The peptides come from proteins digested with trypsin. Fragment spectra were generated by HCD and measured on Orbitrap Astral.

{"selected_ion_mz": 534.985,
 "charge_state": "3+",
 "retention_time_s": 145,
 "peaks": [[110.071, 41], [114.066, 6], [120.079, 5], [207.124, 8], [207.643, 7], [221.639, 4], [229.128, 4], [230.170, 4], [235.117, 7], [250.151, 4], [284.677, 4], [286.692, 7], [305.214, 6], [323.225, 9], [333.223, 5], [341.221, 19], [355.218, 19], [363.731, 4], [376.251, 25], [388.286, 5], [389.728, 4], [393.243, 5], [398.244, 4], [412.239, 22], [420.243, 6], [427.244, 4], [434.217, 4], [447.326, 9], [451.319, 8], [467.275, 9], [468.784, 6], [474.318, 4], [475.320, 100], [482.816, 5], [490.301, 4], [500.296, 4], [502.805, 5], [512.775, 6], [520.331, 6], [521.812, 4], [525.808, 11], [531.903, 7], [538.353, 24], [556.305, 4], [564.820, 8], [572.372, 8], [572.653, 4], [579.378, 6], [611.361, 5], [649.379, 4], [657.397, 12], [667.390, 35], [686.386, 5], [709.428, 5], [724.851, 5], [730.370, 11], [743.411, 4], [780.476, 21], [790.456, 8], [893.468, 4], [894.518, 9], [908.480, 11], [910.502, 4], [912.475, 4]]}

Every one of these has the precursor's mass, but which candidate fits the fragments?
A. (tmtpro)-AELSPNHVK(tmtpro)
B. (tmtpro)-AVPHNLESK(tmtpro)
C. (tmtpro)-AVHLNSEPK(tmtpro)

B; (tmtpro)-AVPHNLESK(tmtpro).

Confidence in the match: 99%
Interpreted peaks: y1 = 451.32, y2 = 538.35, y3 = 667.39, y4 = 780.48, y5 = 894.52, y7²⁺ = 564.82, b1 = 376.25, b2 = 475.32, b3 = 572.37, b4 = 709.43, b4²⁺ = 355.22, b5²⁺ = 412.24, b6²⁺ = 468.78, y3-H2O = 649.38, y7-NH3²⁺ = 556.31, a2 = 447.33, internal-PH-CO = 207.12, internal-PH = 235.12, immonium H = 110.07, whole tag = 305.21